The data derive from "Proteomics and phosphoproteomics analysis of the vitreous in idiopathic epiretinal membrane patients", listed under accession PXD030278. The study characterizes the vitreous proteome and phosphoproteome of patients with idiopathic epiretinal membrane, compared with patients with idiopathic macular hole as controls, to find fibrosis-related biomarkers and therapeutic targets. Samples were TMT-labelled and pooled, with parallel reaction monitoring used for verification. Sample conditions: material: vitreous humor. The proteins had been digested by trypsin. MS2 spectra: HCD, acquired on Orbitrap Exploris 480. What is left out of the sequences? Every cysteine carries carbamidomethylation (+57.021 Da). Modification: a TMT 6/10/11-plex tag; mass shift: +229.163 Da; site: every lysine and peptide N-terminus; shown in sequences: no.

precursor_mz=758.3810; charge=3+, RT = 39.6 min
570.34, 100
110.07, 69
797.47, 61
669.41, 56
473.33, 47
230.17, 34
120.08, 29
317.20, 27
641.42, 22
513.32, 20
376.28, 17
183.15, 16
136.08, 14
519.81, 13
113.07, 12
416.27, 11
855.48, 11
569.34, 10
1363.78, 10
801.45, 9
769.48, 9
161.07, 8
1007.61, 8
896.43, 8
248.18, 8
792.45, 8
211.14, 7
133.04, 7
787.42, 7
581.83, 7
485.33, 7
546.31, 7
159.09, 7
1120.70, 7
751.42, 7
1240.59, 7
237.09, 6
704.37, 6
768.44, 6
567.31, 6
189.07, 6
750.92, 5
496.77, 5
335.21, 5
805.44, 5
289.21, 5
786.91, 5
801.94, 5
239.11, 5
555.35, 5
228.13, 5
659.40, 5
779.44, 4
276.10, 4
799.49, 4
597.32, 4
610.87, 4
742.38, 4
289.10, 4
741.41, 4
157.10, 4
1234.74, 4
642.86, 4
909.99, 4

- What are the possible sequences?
  SPVGVQPILNEHTFCAGMS
Assignment confidence: high
Other possibilities: n/a

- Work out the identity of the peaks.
  237.09 (y2 +MS) | 317.20 (b1 +S) | 513.32 (b3 +PV) | 570.34 (b4 +G) | 669.41 (b5 +V) | 797.47 (b6 +Q) | 1007.61 (b8 +PI) | 1120.70 (b9 +L) | 1234.74 (b10 +N) | 1363.78 (b11 +E) | 750.92 (b12^2 +H) | 801.45 (b13^2 +T) | 276.10 (y3-H2O) | 792.45 (b13-H2O^2) | 289.21 (a1) | 485.33 (a3) | 641.42 (a5) | 769.48 (a6) | 157.10 (int. VG) | 161.07 (int. GM-CO) | 183.15 (int. PI-CO) | 189.07 (int. GM) | 211.14 (int. PI) | 228.13 (int. VQ) | 239.11 (int. HT) | 289.10 (int. CAG) | 567.31 (int. PILNE) | 704.37 (int. PILNEH) | 110.07 (imm. H) | 120.08 (imm. F) | 133.04 (imm. C(cam)) | 230.17 (intact tag) | 751.42 (b12^2 isotope)

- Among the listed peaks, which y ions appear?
  y2.

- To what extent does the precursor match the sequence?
  Since the calculated m/z is 758.3800, the error works out to +1.3 ppm.

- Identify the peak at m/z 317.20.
  The ion b1 gives the peak at m/z 317.20; it corresponds to the first residue (S), charge 1+.

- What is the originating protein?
  Haptoglobin (HP, P00738), residues 326 to 344.